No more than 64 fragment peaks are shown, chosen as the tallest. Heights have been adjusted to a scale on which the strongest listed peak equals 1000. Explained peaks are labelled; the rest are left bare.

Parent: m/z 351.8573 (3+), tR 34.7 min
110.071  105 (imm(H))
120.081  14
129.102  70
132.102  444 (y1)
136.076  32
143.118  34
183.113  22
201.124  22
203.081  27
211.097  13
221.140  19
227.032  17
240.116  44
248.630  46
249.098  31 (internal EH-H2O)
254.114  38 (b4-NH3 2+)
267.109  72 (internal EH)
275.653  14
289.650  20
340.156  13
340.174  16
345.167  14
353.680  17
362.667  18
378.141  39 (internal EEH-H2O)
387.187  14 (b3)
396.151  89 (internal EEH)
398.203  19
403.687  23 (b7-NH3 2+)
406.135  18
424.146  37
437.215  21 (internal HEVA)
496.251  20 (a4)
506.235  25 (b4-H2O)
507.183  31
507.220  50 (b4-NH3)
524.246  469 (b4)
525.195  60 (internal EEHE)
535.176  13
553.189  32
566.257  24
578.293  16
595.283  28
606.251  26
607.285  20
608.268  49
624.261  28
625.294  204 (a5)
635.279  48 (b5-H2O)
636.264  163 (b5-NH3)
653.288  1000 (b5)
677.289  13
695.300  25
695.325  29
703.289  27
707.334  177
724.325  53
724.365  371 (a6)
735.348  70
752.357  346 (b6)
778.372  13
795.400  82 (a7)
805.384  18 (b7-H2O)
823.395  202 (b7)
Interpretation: KEEHEVAVL
Posterior probability: 99%
PTMs: none
Error: -0.1 ppm
Intensity explained: 76%
Bond coverage: 6 of 8
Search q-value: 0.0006
Order taken from the database: K1-E3

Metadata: The sample material stems from Homo sapiens. Sample conditions: material: lung tumor tissue; clinical group: non-small cell lung carcinoma; extract: MHC class I immunoprecipitation (W6/32), eluted peptides. Undigested sample; no protease applied. Spectra from orbitrap.